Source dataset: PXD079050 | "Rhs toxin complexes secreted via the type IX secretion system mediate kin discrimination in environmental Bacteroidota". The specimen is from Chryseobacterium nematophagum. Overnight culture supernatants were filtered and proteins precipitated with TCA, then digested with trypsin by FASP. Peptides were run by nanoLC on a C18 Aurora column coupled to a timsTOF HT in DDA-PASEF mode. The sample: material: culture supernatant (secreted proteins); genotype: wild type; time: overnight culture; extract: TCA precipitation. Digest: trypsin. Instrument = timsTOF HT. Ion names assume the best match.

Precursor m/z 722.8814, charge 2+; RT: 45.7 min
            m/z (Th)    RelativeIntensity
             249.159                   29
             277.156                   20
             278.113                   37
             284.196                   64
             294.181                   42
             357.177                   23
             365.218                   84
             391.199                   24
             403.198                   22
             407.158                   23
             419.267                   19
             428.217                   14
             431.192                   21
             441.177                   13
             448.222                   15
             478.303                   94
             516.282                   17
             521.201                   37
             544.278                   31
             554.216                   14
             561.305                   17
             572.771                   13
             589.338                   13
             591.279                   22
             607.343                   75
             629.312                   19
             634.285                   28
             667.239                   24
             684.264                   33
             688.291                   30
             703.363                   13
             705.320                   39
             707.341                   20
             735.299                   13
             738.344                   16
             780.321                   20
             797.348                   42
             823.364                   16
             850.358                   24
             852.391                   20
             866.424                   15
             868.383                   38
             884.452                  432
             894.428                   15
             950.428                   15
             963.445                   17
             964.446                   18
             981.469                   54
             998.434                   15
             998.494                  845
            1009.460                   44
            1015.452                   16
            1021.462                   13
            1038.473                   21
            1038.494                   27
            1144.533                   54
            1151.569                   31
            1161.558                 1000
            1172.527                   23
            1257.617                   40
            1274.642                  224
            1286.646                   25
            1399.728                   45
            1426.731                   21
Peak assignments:
y8	998.494
y9	1161.558
y10	1274.642
b2	284.196
y8-NH3	981.469
y9-NH3	1144.533
y9-NH3^2	572.771
y10-NH3	1257.617
y10-NH3^2	629.312
b9-H2O^2	591.279
a3	419.267
int(LY-CO)	249.159
int(LY)	277.156
int(YN)	278.113
Top hit: K[+42.0106]LYFNVDYNVK
Posterior probability: 0.45
Other possibilities: [+42.0106]-KLYNFVDYNVK (confidence 0.15); something unlisted (confidence 0.40)
Neutral mass: 1443.748 Da